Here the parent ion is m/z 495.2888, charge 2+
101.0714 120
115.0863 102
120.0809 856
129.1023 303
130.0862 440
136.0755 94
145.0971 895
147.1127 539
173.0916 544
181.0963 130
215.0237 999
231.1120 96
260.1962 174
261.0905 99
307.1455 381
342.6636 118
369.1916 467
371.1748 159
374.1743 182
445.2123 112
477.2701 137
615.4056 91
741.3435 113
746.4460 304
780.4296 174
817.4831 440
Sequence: TAAMEILIK
Confidence: 99%
Close rivals: none in contention
PTMs: none; Monoisotopic mass: 988.5627 Da; Error: +0.3 ppm; Intensity explained: 51%; Bond coverage: 5 of 8; From protein: Pilin biogenesis (NAMH_1109, B9LA48); Observed mass: 988.563 Da; Residues the ladder does not order: T1-A2, E5-L7
Fragment matches:
101.0714 120 ?
115.0863 102 ?
120.0809 856 ?
129.1023 303 y1-H2O
130.0862 440 y1-NH3
136.0755 94 ?
145.0971 895 a2
147.1127 539 y1
173.0916 544 b2
181.0963 130 ?
215.0237 999 ?
231.1120 96 ?
260.1962 174 y2
261.0905 99 internal ME
307.1455 381 ?
342.6636 118 ?
369.1916 467 ?
371.1748 159 ?
374.1743 182 internal MEI
445.2123 112 internal AMEI
477.2701 137 ?
615.4056 91 y5
741.3435 113 ?
746.4460 304 y6
780.4296 174 ?
817.4831 440 y7

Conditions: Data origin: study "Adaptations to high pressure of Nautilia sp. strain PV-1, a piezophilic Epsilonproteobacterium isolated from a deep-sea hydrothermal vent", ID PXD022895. The biological source of the sample is Nautilia sp. PV-1. Experimental condition: strain: PV-1; material: cells; genome: NZ_CP026530. Digestion: trypsin. MS instrument: Q Exactive HF.